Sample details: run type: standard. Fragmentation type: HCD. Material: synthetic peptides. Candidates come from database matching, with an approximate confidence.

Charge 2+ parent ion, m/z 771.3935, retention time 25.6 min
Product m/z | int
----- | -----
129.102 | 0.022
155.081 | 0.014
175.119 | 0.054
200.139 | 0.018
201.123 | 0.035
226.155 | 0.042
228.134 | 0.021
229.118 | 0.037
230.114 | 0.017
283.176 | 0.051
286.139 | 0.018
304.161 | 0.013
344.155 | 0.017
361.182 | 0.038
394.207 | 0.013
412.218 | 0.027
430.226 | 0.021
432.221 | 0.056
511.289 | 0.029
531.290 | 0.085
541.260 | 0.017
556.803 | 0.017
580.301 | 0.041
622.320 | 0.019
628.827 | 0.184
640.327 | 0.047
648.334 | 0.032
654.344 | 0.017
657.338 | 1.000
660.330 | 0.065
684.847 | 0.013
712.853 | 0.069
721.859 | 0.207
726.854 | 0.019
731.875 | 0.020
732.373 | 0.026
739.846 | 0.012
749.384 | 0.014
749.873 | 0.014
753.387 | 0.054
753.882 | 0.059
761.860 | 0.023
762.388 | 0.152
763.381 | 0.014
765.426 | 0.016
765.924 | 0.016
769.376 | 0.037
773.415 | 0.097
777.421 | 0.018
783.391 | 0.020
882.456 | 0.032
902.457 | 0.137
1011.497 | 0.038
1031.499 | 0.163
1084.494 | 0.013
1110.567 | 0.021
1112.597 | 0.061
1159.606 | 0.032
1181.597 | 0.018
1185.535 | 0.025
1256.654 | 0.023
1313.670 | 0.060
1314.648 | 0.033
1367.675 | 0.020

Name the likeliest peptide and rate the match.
{"VEGPKEELEVAGER": "99%"}

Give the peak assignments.
m/z 175.119: y1
m/z 304.161: y2
m/z 361.182: y3
m/z 432.221: y4
m/z 531.290: y5
m/z 660.330: y6
m/z 773.415: y7
m/z 902.457: y8
m/z 1031.499: y9
m/z 580.301: y10²⁺
m/z 1256.654: y11
m/z 628.827: y11²⁺
m/z 1313.670: y12
m/z 657.338: y12²⁺
m/z 721.859: y13²⁺
m/z 229.118: b2
m/z 286.139: b3
m/z 511.289: b5
m/z 640.327: b6
m/z 769.376: b7
m/z 882.456: b8
m/z 1011.497: b9
m/z 1110.567: b10
m/z 1181.597: b11
m/z 1367.675: b13
m/z 344.155: y3-NH3
m/z 648.334: y12-H2O²⁺
m/z 712.853: y13-H2O²⁺
m/z 622.320: b6-H2O
m/z 201.123: a2
m/z 762.388: precursor-H2O²⁺
m/z 155.081: internal GP
m/z 226.155: internal PK
m/z 228.134: internal VAG
m/z 283.176: internal GPK
m/z 412.218: internal EGPK

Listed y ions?
y1, y2, y3, y4, y5, y6, y7, y8, y9, y10, y11, y12 and y13.